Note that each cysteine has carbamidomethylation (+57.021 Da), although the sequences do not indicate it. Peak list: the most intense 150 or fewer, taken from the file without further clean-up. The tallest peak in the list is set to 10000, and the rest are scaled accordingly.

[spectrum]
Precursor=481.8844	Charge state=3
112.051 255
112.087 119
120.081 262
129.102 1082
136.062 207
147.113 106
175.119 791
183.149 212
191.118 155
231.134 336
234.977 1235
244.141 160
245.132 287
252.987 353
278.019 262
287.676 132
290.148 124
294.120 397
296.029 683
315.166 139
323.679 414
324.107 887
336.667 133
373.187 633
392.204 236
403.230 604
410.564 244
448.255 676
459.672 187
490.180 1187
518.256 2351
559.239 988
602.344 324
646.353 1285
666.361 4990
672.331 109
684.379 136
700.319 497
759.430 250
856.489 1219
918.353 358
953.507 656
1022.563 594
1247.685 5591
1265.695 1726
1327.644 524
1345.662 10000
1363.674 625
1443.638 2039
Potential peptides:
  RS[Phospho]PS[Phospho]PLKDLDR	99%
PTMs: phosphorylation on S2 and phosphorylation on S4
Molecular formula: C54H96N18O24P2
Monoisotopic mass: 1442.6320 Da
Mass error: -0.4 ppm
Share of listed intensity explained: 28%
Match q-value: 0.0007
Source protein: Eukaryotic translation initiation factor 4E transporter-like (A0A913X204)
Protein positions: 512-522
Organism: Exaiptasia diaphana
Stretches of unproven order: R1-S2, P3-S4
Annotation: 175.119 -> y(1)+ +R, 290.148 -> y(2)+ +D, 403.230 -> y(3)+ +L, 518.256 -> y(4)+ +D, 646.353 -> y(5)+ +K, 323.679 -> y(5)++, 759.430 -> y(6)+ +L, 856.489 -> y(7)+ +P, 324.107 -> b(2)+ +RS[Phospho], 315.166 -> y(5)-NH3++, 1022.563 -> y(9)-H3PO4+, 490.180 -> b(4)-H3PO4+, 294.120 -> b(5)-H3PO4++, 700.319 -> b(6)-H3PO4+, 1443.638 -> p+, 112.087 -> imm(R-NH3)

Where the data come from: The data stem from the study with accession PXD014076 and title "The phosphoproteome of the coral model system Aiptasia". The origin of the sample is Exaiptasia diaphana. Recorded for this sample: material: whole anemones; extract: TiO2 phosphopeptide enrichment after high pH fractionation. Digestion protease: trypsin. Charge deconvolution was applied to those fragments whose charge was readable.